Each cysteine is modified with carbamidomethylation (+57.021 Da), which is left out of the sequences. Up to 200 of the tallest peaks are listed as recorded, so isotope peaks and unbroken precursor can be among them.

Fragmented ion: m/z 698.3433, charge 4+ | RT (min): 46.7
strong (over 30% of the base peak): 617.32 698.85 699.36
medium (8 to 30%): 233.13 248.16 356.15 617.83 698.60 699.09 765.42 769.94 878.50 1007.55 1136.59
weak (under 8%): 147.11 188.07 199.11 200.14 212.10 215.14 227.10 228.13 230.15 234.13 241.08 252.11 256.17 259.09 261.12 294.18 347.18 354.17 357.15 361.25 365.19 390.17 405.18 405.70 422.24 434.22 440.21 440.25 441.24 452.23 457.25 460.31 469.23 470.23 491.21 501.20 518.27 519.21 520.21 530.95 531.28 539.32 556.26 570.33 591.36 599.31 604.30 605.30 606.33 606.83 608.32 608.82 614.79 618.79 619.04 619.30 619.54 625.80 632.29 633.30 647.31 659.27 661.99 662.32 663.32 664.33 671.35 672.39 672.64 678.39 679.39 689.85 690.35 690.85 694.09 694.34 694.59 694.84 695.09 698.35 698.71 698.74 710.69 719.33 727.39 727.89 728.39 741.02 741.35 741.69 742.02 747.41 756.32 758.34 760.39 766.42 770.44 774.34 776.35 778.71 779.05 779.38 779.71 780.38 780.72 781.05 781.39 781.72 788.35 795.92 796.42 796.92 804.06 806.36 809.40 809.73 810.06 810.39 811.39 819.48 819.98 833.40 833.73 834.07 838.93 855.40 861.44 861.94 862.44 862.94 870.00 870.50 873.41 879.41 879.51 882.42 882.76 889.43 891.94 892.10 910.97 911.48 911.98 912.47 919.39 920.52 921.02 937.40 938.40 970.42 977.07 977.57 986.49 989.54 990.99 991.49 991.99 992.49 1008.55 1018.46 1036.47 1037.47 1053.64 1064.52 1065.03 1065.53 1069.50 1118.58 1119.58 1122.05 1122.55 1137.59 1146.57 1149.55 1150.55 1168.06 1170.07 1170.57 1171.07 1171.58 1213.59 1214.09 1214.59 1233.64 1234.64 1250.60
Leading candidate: HNLSPNFCVMHLEDRLQELYFK
Match confidence: 0.90
Elemental formula: C125H188N34O35S2
Calculated mass: 2789.3418 Da
Precursor mass error: +0.8 ppm
Intensity explained: 17%
Cleavages seen: 14 of 21
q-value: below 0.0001
Measured neutral mass: 2789.344 Da
Order not fixed by the main ion series: H1-N2, P5-N6, L12-E13, D14-E18
Peak assignments:
147.11 y1
252.11 b2
294.18 y2
347.18 b3-H2O
365.19 b3
405.70 b7^2
434.22 b4-H2O
452.23 b4
457.25 y3
530.95 y12^3
531.28 y12^3 13C
570.33 y4
606.33 y9^2
606.83 y9^2 13C
663.32 b6
664.33 b6 13C
694.09 prec-NH3^4
694.34 prec-NH3^4 13C
694.59 prec-NH3^4 13C2
694.84 prec-NH3^4 13C3
698.35 prec^4
698.60 prec^4 13C
727.39 y11^2
727.89 y11^2 13C
728.39 y11^2 13C2
741.02 b18^3
741.35 b18^3 13C
741.69 b18^3 13C2
742.02 b18^3 13C3
778.71 b19^3
779.05 b19^3 13C
779.38 b19^3 13C2
779.71 b19^3 13C3
795.92 y12^2
796.42 y12^2 13C
796.92 y12^2 13C2
809.40 y19^3
809.73 y19^3 13C
810.06 y19^3 13C2
810.39 y19^3 13C3
861.44 y13^2
861.94 y13^2 13C
862.44 y13^2 13C2
862.94 y13^2 13C3
910.97 y14^2
911.48 y14^2 13C
911.98 y14^2 13C2
912.47 y14^2 13C3
970.42 b8
990.99 y15^2
991.49 y15^2 13C
991.99 y15^2 13C2
992.49 y15^2 13C3
1064.52 y16^2
1065.03 y16^2 13C
1065.53 y16^2 13C2
1069.50 b9
1170.07 y18^2
1170.57 y18^2 13C
1171.07 y18^2 13C2
1171.58 y18^2 13C3
1213.59 y19^2
1214.09 y19^2 13C
1214.59 y19^2 13C2

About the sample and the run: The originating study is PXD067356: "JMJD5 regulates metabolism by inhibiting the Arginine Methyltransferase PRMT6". The study's record names Homo sapiens and Mus musculus. Recorded for this sample: genotype: JMJD5 catalytically dead mutant. The proteins underwent trypsin digestion. Acquired on Orbitrap Fusion Lumos with HCD.